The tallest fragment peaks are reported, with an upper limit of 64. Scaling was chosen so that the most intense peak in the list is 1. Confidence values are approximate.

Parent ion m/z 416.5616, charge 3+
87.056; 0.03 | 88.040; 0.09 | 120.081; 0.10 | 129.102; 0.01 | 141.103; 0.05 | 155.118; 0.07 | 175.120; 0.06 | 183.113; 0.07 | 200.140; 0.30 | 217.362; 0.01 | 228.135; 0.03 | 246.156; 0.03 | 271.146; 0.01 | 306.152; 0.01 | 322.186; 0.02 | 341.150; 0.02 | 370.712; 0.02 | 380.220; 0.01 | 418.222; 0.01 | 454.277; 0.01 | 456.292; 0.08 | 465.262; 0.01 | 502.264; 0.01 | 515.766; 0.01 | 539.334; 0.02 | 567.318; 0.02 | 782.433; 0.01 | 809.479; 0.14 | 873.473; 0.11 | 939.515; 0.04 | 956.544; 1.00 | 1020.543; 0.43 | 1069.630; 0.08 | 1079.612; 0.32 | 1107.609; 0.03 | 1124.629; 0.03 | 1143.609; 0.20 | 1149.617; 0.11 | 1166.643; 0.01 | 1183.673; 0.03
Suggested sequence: NIFNRM(ox)PIAR - secure, 99%
PTMs: oxidation on M6 | Molecular formula: C54H90N18O14S | Calculated monoisotopic mass: 1246.6605 Da | Backbone bonds with an ion: 7 of 9 | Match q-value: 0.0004 | Protein match: Apoptosis-inducing factor 1, mitochondrial (AIFM1, O95831) | Precursor neutral mass: 1246.663 Da
Fragment matches:
ion	m/z
y1	175.12
y2	246.16
y4	456.29
y6²⁺	380.22
y7	873.47
y8	1020.54
y9²⁺	567.32
b2	228.14
y5-CH4SO	539.33
y7-CH4SO	809.48
y8-CH4SO	956.54
y8-NH3²⁺	502.26
y9-CH4SO	1069.63
a1	87.06
a2	200.14
internal FNR	418.22
imm F	120.08

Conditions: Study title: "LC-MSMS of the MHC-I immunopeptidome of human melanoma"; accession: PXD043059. Sample: Homo sapiens. Data were acquired on peptides that had not been treated with a protease. What were the spectra measured on? orbitrap.